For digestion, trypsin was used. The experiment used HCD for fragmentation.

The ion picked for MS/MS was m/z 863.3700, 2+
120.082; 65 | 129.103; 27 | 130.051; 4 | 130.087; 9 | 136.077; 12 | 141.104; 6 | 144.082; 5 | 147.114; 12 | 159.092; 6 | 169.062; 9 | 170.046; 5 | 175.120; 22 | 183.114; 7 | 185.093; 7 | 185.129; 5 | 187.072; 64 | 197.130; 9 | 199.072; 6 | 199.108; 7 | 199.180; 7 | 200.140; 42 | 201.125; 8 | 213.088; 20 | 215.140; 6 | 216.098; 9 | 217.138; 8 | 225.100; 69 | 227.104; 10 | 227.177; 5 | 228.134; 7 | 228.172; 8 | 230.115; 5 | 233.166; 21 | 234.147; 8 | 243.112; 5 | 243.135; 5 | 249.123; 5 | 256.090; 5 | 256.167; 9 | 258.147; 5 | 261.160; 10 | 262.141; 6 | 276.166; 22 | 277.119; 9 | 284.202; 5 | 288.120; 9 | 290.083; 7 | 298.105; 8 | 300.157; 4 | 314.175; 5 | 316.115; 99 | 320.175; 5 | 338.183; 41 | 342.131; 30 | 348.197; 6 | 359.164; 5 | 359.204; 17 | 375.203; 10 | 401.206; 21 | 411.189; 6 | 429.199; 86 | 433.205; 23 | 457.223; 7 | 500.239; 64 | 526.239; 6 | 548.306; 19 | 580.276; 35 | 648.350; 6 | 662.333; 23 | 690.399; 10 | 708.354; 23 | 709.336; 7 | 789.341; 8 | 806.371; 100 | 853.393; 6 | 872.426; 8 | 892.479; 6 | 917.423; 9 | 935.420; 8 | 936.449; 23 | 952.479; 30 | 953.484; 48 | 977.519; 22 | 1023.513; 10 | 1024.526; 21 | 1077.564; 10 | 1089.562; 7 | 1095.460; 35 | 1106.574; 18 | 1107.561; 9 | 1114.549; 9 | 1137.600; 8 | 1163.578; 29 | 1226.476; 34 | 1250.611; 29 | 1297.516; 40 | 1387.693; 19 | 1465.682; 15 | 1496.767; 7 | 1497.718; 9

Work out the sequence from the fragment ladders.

Neutral mass 1724.725 Da (precursor m/z 863.3700, 2+).

The y series is read from the C-terminus and starts from water plus a proton (19.018):
y1 147.114: +128.096 = K
y2 262.141: +115.027 = D
y4 433.205: +171.064 = possibly G + N
y5 580.276: +147.071 = F
y7 806.371: +226.095 = possibly E + P
y8 935.420: +129.049 = E
y10 1226.476: +291.056 = possibly C(+57.02) + M
y11 1297.516: +71.040 = A
Delta (MH+ - last y): 428.22 = a gap, left open

We read the b series from the N-terminus, starting from a proton (1.007):
b1 130.051: +129.044 = maybe E
b2 187.072: +57.021 = G
b3 316.115: +129.043 = E
b4 429.199: +113.084 = L/I
b5 500.239: +71.040 = A

Reading, N- to C-terminus: [129.044]GELA[291.056]E[226.095]F[171.064]DK (unresolved stretches are given as masses). Any L could be I.

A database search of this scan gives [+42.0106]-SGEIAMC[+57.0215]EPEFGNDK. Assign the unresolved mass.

129.044: [+42.0106]-S, 129.043 by calculation
291.056: MC[+57.0215], 291.071 by calculation
226.095: PE, 226.095 by calculation
171.064: GN, 171.064 by calculation
Its calculated mass is 1724.702 Da, and the precursor gives 1724.725.

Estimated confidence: 0.90
Peak labels: 147.11 = y1 +K | 262.14 = y2 +D | 433.21 = y4 +GN | 580.28 = y5 +F | 806.37 = y7 +PE | 935.42 = y8 +E | 1226.48 = y10 +MC[+57.0215] | 1297.52 = y11 +A | 130.05 = b1 +[+42.0106]-S | 187.07 = b2 +G | 316.12 = b3 +E | 429.20 = b4 +I | 500.24 = b5 +A | 129.10 = y1-H2O | 130.09 = y1-NH3 | 789.34 = y7-NH3 | 169.06 = b2-H2O | 298.11 = b3-H2O | 411.19 = b4-H2O | 288.12 = a3 | 401.21 = a4 | 185.13 = internal-IA | 199.11 = internal-EP-CO | 215.14 = internal-EI-CO | 227.10 = internal-EP | 243.14 = internal-EI | 249.12 = internal-EF-CO | 277.12 = internal-EF | 290.08 = internal-C[+57.0215]E | 300.16 = internal-GEI | 120.08 = imm F